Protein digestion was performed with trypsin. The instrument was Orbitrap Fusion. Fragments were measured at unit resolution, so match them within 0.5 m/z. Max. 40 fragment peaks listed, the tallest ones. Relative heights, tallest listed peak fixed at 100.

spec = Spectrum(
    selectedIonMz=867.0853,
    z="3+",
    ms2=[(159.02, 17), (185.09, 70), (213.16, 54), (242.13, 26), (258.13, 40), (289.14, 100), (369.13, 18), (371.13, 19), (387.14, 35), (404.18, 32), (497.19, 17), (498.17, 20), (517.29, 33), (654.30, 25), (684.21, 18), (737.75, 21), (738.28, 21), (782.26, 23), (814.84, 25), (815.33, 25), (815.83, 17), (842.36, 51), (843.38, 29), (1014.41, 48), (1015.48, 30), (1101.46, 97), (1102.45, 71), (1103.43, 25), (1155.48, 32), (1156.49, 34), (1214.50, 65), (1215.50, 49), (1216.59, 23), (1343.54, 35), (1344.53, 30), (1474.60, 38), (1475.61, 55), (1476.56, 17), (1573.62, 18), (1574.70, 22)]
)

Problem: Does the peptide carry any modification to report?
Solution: No, there is none to report.

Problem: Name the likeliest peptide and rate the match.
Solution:
- IVLQEEQWVMELSGDTSHLDNR - 99%

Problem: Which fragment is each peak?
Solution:
| m/z | ion |
|---|---|
| 159.02 | imm. W |
| 185.09 | a2 |
| 213.16 | b2 |
| 289.14 | y2 |
| 371.13 | y6++ |
| 387.14 | y3-NH3 |
| 404.18 | y3 |
| 517.29 | y4 |
| 654.30 | y5 |
| 738.28 | y13++ |
| 842.36 | y7 |
| 843.38 | y7 iso1 |
| 1014.41 | y9 |
| 1015.48 | y9 iso1 |
| 1101.46 | y10 |
| 1102.45 | y10 iso1 |
| 1156.49 | b20++ |
| 1214.50 | y11 |
| 1215.50 | y11 iso1 |
| 1343.54 | y12 |
| 1344.53 | y12 iso1 |
| 1474.60 | y13 |
| 1573.62 | y14 |

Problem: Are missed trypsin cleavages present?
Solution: No.

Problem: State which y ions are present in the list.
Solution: y2, y3, y4, y5, y6, y7, y9, y10, y11, y12, y13 and y14.

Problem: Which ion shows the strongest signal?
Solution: That peak, m/z 289.14, is y2: the last 2 residues (NR), charge 1+.